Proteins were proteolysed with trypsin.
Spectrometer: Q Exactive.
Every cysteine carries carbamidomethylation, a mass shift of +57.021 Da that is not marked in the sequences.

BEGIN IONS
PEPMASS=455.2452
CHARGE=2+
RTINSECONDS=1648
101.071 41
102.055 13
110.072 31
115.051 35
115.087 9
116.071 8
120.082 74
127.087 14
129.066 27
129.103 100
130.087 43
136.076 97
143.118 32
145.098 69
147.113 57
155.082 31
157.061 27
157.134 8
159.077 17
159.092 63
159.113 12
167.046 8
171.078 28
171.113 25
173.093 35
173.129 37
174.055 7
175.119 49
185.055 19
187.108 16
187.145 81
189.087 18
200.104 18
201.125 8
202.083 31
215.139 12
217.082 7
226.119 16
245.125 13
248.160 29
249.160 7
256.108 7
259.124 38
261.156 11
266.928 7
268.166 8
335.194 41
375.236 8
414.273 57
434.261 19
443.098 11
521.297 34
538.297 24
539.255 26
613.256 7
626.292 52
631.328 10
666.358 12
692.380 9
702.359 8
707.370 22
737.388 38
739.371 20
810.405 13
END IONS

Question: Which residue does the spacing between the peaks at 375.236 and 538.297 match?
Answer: Observed 163.061, residue mass 163.063, matched to tyrosine (Y).

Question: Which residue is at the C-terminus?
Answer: Arginine, written R.

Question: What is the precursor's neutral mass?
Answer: 908.476 Da, i.e. (m/z − 1.00728) × 2.

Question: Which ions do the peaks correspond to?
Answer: 101.071 imm Q, 136.076 imm Y, 145.098 a2, 155.082 b2-18, 173.093 b2, 175.119 y1, 226.119 b3-18, 245.125 y2-17, 375.236 y3, 538.297 y4, 666.358 y5, 737.388 y6

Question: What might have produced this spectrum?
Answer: {"TAAQYLSR": "99%"}

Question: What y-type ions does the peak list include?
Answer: y1, y3, y4, y5 and y6.